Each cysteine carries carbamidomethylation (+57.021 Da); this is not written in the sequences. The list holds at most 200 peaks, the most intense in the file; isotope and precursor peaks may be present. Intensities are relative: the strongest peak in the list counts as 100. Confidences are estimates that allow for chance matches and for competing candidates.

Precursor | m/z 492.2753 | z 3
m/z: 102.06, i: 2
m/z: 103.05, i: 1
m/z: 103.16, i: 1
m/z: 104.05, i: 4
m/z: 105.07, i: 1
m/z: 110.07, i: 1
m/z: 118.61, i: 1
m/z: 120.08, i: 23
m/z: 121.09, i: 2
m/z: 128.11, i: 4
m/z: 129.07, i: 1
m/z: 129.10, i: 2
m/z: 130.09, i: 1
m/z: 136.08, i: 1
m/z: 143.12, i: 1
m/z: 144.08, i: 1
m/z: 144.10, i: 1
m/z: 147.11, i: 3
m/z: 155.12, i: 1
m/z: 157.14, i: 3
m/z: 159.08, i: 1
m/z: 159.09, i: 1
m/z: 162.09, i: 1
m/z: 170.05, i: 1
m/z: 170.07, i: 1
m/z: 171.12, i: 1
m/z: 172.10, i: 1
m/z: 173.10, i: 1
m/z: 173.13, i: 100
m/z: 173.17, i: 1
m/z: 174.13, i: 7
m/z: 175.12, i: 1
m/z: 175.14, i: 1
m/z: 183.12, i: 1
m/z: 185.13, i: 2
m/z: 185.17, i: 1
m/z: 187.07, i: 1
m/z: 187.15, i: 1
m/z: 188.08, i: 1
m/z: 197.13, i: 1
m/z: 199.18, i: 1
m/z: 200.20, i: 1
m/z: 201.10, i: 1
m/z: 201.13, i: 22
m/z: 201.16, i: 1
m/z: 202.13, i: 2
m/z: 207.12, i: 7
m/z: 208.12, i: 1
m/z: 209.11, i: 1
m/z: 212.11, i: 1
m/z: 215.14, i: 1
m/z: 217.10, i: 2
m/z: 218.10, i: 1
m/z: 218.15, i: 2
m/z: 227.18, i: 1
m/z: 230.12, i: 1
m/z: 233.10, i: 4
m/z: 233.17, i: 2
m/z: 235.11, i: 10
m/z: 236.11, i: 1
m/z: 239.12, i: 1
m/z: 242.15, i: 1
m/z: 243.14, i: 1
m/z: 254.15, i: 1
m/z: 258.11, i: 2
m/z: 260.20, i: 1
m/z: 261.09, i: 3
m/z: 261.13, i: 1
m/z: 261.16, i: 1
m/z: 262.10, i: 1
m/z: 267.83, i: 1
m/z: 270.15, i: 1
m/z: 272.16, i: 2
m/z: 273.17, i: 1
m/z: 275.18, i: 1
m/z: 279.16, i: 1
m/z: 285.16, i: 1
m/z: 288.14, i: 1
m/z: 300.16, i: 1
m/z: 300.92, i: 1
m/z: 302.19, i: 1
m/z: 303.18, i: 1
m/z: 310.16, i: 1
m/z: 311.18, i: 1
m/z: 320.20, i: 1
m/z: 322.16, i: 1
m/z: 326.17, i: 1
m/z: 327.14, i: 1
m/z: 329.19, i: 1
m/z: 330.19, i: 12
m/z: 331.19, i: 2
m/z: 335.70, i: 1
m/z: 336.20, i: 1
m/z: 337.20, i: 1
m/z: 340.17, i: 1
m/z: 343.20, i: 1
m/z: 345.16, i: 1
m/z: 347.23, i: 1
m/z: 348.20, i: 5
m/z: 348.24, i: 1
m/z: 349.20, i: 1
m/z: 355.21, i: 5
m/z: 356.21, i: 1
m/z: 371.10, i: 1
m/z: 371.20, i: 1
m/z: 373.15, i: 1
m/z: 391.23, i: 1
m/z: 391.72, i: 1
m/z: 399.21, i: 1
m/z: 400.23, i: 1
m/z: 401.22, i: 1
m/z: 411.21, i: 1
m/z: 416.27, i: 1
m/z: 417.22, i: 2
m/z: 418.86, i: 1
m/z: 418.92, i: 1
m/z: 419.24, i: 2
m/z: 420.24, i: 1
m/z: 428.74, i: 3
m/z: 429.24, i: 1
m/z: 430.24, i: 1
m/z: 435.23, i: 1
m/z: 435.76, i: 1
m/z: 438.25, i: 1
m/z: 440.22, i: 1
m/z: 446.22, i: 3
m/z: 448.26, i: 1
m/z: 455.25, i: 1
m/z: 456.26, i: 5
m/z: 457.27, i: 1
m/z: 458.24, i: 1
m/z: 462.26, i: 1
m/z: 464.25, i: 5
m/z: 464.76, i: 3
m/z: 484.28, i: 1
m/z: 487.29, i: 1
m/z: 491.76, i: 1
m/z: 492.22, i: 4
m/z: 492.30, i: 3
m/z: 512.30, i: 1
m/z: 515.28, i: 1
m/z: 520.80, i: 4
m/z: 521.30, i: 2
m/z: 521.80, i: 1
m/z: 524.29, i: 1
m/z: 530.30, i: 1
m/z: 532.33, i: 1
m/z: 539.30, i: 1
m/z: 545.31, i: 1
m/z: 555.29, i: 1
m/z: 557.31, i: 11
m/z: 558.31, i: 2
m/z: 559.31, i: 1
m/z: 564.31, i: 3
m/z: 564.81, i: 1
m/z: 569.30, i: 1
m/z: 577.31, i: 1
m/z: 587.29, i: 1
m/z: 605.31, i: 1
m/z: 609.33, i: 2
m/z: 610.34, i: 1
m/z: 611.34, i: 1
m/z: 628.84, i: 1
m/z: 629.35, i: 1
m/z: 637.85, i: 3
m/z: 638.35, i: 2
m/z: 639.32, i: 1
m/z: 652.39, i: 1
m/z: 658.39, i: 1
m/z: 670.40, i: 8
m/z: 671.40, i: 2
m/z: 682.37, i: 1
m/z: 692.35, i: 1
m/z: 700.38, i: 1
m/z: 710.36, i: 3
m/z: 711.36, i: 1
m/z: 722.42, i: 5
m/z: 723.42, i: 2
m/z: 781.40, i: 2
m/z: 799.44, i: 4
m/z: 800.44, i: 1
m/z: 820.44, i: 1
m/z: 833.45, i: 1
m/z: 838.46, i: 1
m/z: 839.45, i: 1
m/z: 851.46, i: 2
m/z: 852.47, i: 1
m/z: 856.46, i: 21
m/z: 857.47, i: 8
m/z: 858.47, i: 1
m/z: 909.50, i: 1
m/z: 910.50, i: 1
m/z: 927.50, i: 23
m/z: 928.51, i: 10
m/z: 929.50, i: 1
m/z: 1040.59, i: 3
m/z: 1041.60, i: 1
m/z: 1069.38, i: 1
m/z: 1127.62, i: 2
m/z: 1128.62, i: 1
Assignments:
imm(E) 102.06
imm(H) 110.07
imm(F) 120.08
imm(F) M+1 121.09
internal-AG 129.07
y1-H2O 129.10
y1-NH3 130.09
y1 147.11
internal-IA-CO 157.14
internal-GE-CO 159.08
a2 173.13
a2 M+1 174.13
a2 M+2 175.14
b2-H2O 183.12
internal-IA 185.13
internal-GE 187.07
internal-IT-CO 187.15
internal-IT-H2O 197.13
b2 201.13
b2 M+1 202.13
internal-FS-CO 207.12
internal-FS-CO M+1 208.12
internal-HA 209.11
internal-IT 215.14
internal-FS-H2O 217.10
internal-FS-H2O M+1 218.10
y2 218.15
internal-IF-CO 233.17
internal-FS 235.11
internal-FS M+1 236.11
internal-TH 239.12
internal-IAG 242.15
internal-EI 243.14
internal-SIA-H2O 254.15
internal-AGE 258.11
internal-IF 261.16
internal-SIA 272.16
internal-SIA M+1 273.17
y5²⁺ 279.16
internal-GEI 300.16
internal-THA 310.16
a3 320.20
internal-TTH-H2O 322.16
internal-SIAG 329.19
b3-H2O 330.19
b3-H2O M+1 331.19
y6²⁺ 335.70
y6²⁺ M+1 336.20
y3-H2O 337.20
internal-TTH 340.17
b3 348.20
b3 M+1 349.20
y3 355.21
y3 M+1 356.21
internal-IAGE 371.20
y7²⁺ 400.23
internal-TTHA 411.21
b4-H2O 417.22
internal-FSIA 419.24
internal-FSIA M+1 420.24
y8²⁺ 428.74
y8²⁺ M+1 429.24
b4 435.23
y4-H2O 438.25
y9-H2O²⁺ 455.25
y4 456.26
y4 M+1 457.27
y9²⁺ 464.25
y9²⁺ M+1 464.76
y10²⁺ 520.80
y10²⁺ M+1 521.30
y10²⁺ M+2 521.80
b5-H2O 530.30
y5-H2O 539.30
y5 557.31
y5 M+1 558.31
y11²⁺ 564.31
y11²⁺ M+1 564.81
y12-H2O²⁺ 628.84
y12-H2O²⁺ M+1 629.35
y12²⁺ 637.85
y12²⁺ M+1 638.35
y6-H2O 652.39
y6 670.40
y6 M+1 671.40
y7 799.44
y7 M+1 800.44
y8-H2O 838.46
y8-H2O M+1 839.45
y8 856.46
y8 M+1 857.47
y8 M+2 858.47
y9-H2O 909.50
y9-H2O M+1 910.50
y9 927.50
y9 M+1 928.51
y10 1040.59
y10 M+1 1041.60
y11 1127.62
y11 M+1 1128.62
Best candidate: SIFSIAGEITTHAK - 99%
Calculated monoisotopic mass: 1473.7827 Da
Explained intensity: 81%
Bond coverage: 12 of 13
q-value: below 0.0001

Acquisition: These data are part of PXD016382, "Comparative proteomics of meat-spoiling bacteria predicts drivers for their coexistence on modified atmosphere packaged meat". Sample conditions: material: bacterial cells; medium: meat simulation medium; time: exponential growth phase. Peptides were produced with trypsin as the protease. The measurements used Q Exactive HF-X as the mass spectrometer and HCD for fragmentation.